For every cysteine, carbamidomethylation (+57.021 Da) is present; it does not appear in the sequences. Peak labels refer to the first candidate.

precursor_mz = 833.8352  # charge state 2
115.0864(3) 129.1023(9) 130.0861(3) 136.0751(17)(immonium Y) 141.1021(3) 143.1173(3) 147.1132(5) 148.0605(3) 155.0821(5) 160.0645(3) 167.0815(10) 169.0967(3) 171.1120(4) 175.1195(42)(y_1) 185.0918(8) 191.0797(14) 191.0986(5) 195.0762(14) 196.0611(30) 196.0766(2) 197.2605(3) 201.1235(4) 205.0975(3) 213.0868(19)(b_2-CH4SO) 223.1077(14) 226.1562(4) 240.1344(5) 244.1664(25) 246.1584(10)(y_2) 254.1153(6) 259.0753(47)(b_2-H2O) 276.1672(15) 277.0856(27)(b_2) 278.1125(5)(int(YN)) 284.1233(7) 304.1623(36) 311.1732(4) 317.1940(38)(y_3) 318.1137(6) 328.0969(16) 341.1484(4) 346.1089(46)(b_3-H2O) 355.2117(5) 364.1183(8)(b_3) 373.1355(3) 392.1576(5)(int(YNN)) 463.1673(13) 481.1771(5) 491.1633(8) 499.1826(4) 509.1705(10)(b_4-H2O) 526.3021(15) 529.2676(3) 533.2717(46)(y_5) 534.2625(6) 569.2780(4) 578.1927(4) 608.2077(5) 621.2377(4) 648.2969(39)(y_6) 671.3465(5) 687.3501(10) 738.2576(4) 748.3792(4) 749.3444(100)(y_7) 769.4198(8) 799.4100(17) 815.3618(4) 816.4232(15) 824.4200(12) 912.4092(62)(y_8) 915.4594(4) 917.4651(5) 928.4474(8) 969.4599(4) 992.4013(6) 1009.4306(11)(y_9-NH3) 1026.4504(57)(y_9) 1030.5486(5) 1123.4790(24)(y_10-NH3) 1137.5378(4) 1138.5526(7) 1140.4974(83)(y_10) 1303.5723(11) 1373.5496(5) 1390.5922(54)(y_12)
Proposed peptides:
* EM[+15.9949]SYNNYTDTDAAR	99%
Mods: oxidation on M2
Formula: C67H99N19O29S
Theoretical neutral mass: 1665.6577 Da
Matched intensity: 60%
Bonds covered: 11 of 13
Taxon: Streptomyces rimosus
Neutral mass: 1665.656 Da

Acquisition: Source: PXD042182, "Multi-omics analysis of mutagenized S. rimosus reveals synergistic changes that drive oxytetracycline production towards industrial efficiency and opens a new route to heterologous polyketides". The sample was taken from Streptomyces rimosus subsp. rimosus. Experimental condition: material: cells. Protease: trypsin. The data come from Q Exactive HF. Fragments with a clear isotope pattern were recalculated as singly charged ions.